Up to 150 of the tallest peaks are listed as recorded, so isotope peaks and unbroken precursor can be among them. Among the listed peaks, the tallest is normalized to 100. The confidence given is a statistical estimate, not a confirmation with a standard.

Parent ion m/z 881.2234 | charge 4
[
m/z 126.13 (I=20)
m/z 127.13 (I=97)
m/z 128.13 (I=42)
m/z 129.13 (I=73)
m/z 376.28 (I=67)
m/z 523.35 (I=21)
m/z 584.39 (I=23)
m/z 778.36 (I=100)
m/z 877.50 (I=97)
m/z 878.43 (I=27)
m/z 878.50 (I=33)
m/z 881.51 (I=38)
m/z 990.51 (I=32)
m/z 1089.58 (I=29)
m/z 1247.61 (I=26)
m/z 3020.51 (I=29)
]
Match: [+229.1629]-SSEMNVLVPNK[+229.1629]DGEFTEIPVPEQFK[+229.1629]
Probability correct: 90%
Precursor error: -2.5 ppm | Explained intensity: 81% | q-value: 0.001 | Source protein: Adenylyl cyclase-associated protein (cap1, Q6YBS2) | Protein's organism: Danio rerio
Fragment annotation: 376.28 (y1), 523.35 (y2), 877.50 (y5), 778.36 (b5), 990.51 (b7), 1089.58 (b8), 126.13 (reporter), 127.13 (reporter), 128.13 (reporter), 129.13 (reporter), 878.50 (y5 M+1)

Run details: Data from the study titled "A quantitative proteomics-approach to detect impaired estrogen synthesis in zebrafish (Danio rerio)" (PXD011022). Organism(s): Danio rerio. Zebrafish were exposed for 21 days to the aromatase inhibitor fadrozole at 0, 0.1, 1 and 10 µg/L in a fish short-term reproduction assay to link aromatase inhibition with reproductive effects. Liver and gonad proteomes of each sex were quantified by TMT-6plex, with the dose groups and replicates pooled into one multiplexed run per tissue. The sample: material: testis; time: 21 days exposure. Cleavage enzyme: trypsin. The data come from Q Exactive.